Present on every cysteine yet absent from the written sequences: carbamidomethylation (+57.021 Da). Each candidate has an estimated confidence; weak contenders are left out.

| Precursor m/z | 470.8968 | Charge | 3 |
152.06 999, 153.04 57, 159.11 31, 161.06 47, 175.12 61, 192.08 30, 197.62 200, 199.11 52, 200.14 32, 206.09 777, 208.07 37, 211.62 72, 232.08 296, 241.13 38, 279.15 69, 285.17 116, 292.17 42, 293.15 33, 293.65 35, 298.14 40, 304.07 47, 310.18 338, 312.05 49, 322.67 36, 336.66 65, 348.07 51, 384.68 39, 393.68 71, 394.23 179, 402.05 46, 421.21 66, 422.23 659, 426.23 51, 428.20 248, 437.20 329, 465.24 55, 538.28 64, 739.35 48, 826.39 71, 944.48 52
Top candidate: RQHYSNSVEYK - confident, 99%
Formula: C61H91N19O20; Monoisotopic mass: 1409.6688 Da; Bond coverage: 7 of 10; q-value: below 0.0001; Protein: Glycosyl transferase, group 2 family protein (SPO0036, Q5LWI4); Protein's organism: Ruegeria pomeroyi
Ion assignments:
m/z 211.62: b3²⁺
m/z 285.17: b2
m/z 292.17: y2-H2O
m/z 293.15: b4²⁺
m/z 310.18: y2
m/z 336.66: b5²⁺
m/z 384.68: b6-H2O²⁺
m/z 393.68: b6²⁺
m/z 394.23: a3
m/z 421.21: y3-H2O
m/z 422.23: b3
m/z 428.20: b7-H2O²⁺
m/z 437.20: b7²⁺
m/z 538.28: y4
m/z 826.39: y7

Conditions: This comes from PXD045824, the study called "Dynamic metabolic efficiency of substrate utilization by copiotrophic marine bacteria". Species listed for the study: Alteromonas macleodii and Ruegeria pomeroyi DSS-3. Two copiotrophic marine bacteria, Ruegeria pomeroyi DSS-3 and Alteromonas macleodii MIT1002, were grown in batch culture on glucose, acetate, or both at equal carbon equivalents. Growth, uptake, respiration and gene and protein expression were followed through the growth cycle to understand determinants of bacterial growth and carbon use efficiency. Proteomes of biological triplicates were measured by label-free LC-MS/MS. Conditions of this sample: strain: DSS-3; material: cells; medium: glucose + acetate. Enzyme: trypsin. Instrument = Orbitrap Fusion.